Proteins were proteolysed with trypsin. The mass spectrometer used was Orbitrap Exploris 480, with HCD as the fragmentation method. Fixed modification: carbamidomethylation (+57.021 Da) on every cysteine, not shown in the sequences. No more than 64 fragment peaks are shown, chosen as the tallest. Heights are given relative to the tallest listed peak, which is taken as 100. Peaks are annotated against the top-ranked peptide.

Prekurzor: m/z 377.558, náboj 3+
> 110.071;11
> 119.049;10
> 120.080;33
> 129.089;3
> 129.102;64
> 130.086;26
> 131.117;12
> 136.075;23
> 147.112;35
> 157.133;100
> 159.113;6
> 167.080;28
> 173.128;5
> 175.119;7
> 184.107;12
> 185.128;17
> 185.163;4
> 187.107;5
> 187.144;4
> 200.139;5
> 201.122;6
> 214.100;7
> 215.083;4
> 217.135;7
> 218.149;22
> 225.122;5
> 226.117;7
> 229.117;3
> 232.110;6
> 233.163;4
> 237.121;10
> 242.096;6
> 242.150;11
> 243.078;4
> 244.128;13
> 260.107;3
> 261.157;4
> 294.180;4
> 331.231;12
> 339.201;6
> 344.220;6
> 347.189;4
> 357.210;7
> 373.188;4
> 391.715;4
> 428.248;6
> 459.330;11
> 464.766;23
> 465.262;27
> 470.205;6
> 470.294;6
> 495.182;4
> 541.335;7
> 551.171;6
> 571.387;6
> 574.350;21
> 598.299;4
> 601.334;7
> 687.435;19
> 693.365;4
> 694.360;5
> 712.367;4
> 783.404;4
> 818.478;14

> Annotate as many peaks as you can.
147.11 y1+ +K; 218.15 y2+ +A; 331.23 y3+ +L; 459.33 y4+ +K; 574.35 y5+ +D; 687.44 y6+ +L; 344.22 y6++; 818.48 y7+ +M; 185.13 b2+ +AL; 129.10 y1-H2O+; 130.09 y1-NH3+; 200.14 y2-H2O+; 201.12 y2-NH3+; 464.77 y8-H2O++; 465.26 y8-NH3++; 783.40 b7-NH3+; 391.72 b7-H2O++; 157.13 a2+; 229.12 internal LD; 232.11 internal QM-CO; 242.15 internal LQ; 244.13 internal DK; 260.11 internal QM; 357.21 internal LDK; 373.19 internal LQM; 428.25 internal DKLA; 470.29 internal LDKL

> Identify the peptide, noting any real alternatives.
ALQMLDKLAK
Confidence: confident, 99%

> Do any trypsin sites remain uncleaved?
Missed sites: 1, after K7.

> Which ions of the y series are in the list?
y1, y2, y3, y4, y5, y6 and y7.